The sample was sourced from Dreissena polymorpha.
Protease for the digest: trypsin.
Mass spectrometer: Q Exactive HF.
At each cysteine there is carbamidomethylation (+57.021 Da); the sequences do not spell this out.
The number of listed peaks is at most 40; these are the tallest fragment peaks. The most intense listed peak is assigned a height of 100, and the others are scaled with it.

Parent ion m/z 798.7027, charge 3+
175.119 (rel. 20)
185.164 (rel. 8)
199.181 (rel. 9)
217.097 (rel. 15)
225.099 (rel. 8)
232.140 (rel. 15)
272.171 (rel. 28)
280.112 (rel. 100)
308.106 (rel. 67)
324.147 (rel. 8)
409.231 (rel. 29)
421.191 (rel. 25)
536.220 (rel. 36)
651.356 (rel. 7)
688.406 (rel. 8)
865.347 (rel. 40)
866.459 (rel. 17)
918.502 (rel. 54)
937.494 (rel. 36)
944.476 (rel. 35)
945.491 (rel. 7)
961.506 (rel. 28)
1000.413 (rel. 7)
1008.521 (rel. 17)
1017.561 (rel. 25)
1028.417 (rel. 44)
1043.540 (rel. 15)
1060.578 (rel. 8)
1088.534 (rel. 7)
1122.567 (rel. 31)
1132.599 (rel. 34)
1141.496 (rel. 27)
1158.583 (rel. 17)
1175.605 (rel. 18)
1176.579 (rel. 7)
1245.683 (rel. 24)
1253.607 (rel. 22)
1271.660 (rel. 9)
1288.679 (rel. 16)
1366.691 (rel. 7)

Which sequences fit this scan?
HSFSYDAGYLMNAANTLEHPR
Assignment confidence: 0.99

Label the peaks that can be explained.
b9 (1028.42), b8 (865.35), y8 (937.49), y10 (1122.57), y3 (409.23), y2 (272.17), b10 (1141.50), y11 (1253.61), y1 (175.12), y9 (1008.52), b2 (225.10), a9 (1000.41), y12 (1366.69), y5 (651.36)

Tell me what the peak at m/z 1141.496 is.
m/z 1141.496 is labelled b10, which refers to the first 10 residues (HSFSYDAGYL), charge 1+.